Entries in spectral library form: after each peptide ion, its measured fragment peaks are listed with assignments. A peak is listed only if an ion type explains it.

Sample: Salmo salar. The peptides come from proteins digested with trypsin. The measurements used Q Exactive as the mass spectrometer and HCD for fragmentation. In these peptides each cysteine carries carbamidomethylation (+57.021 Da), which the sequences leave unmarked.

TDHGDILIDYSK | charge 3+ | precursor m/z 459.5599
110.071	28	immonium H
129.102	49	y1-H2O
130.086	20	y1-NH3
136.075	54	immonium Y
147.112	42	y1
201.123	14	int. DI-CO
216.134	27	y2-H2O
223.108	8	int. YS-CO
229.119	20	int. DI
234.144	100	y2
251.101	34	int. YS
253.092	10	int. DH
263.599	15	b5^2
279.097	14	int. DY
310.115	29	int. DHG
311.133	10	b6-H2O^2
354.139	15	b3
397.208	58	y3
411.161	14	b4
508.180	14	b5-H2O
512.234	75	y4
526.188	85	b5
611.276	24	a6
621.266	11	b6-H2O
625.317	75	y5
639.271	84	b6
738.398	9	y6
752.352	28	b7
Estimated probability: 99%

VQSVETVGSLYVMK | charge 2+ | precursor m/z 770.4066
101.071	6	immonium Q
129.102	14	y1-H2O
130.086	8	y1-NH3
136.076	10	immonium Y
147.113	21	y1
159.113	14	int. SV-CO
173.128	7	int. TV-CO
183.113	6	int. TV-H2O
187.107	11	int. SV
198.088	9	int. QS-H2O
200.140	8	a2
201.123	8	int. TV
211.108	50	b2-NH3
216.098	9	int. QS
228.134	100	b2
229.119	9	int. VE
240.134	6	int. TVG-H2O
258.145	7	int. TVG
278.153	25	y2
297.156	59	b3-H2O
298.139	9	b3-NH3
315.167	30	b3
377.222	19	y3
396.224	12	b4-H2O
421.207	9	int. GSLY
540.282	17	y4
653.367	10	y5
712.361	6	y13-NH3^2
761.894	7	parent-NH3^2
797.422	25	y7
896.481	10	y8
997.540	15	y9
1126.569	14	y10
1225.629	6	y11
1312.678	15	y12
1313.685	16	y12+i
Estimated probability: 99%

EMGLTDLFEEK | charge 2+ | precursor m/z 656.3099
102.055	13	a1
104.053	16	immonium M
120.081	35	immonium F
129.103	48	y1-H2O
130.087	25	y1-NH3
143.118	71	int. GL-CO
147.113	45	y1
171.113	24	int. GL
189.069	11	int. MG
201.124	12	int. DL-CO
215.139	12	int. LT
217.083	10	int. TD
229.119	7	int. DL
233.096	100	a2
233.164	8	int. LF-CO
243.080	72	b2-H2O
254.149	14	int. GLT-H2O
258.146	53	y2-H2O
261.091	16	b2
261.160	8	int. LF
272.159	14	int. GLT
276.156	55	y2
277.119	22	int. FE
300.102	26	b3-H2O
312.155	6	int. LTD-H2O
318.113	23	b3
330.167	23	int. LTD
387.188	60	y3-H2O
405.199	26	y3
406.161	9	int. FEE
413.185	16	b4-H2O
477.236	7	int. TDLF
514.237	17	b5-H2O
517.263	12	y9-H2O^2
552.267	52	y4
665.351	48	y5
780.380	51	y6
881.426	97	y7
1051.531	44	y9
Estimated probability: 99%

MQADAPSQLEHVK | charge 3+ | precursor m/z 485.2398
101.071	18	immonium Q
104.053	100	immonium M
110.071	15	immonium H
129.102	20	y1-H2O
130.086	17	y1-NH3
147.112	31	y1
157.096	7	int. PS-CO
159.076	8	int. AD-CO
167.080	6	int. PS-H2O
185.091	8	int. PS
187.071	18	int. AD
200.102	5	int. QA
209.139	7	int. HV-CO
237.133	12	int. HV
243.079	15	b2-NH3
246.181	14	y2
258.107	8	int. ADA
260.106	30	b2
267.108	9	int. EH
295.137	7	int. PSQ-H2O
313.148	6	int. PSQ
315.128	6	int. QAD
331.142	5	b3
366.176	7	int. EHV
368.702	6	y6-NH3^2
380.191	9	int. LEH
383.238	20	y3
386.164	5	int. QADA
446.166	5	b4
460.749	7	y8-NH3^2
469.256	42	y8^2
479.257	5	int. LEHV
494.271	7	y4-H2O
500.178	5	b5-NH3
504.773	8	y9^2
505.278	9	y9^2+i
512.279	15	y4
517.206	17	b5
625.365	23	y5
736.398	10	y6-NH3
753.415	6	y6
840.455	16	y7
937.505	18	y8
Estimated probability: 99%

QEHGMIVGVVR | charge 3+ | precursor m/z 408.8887
104.053	9	immonium M
110.072	18	immonium H
112.088	4	immonium R-NH3
129.102	28	int. VG-CO
157.098	8	int. VG
158.092	7	y1-NH3
175.119	41	y1
195.087	5	int. HG
226.598	4	b4^2
256.165	9	int. VGV
257.161	19	y2-NH3
274.186	22	y2
326.127	4	int. HGM
373.256	10	y3
377.158	5	b3-H2O
413.249	8	y4-NH3
430.277	100	y4
434.178	10	b4-H2O
435.163	33	b4-NH3
452.186	6	b4
529.346	40	y5
565.220	11	b5-H2O
566.206	18	b5-NH3
583.228	22	b5
642.430	5	y6
678.302	4	b6-H2O
696.312	10	b6
Estimated probability: 99%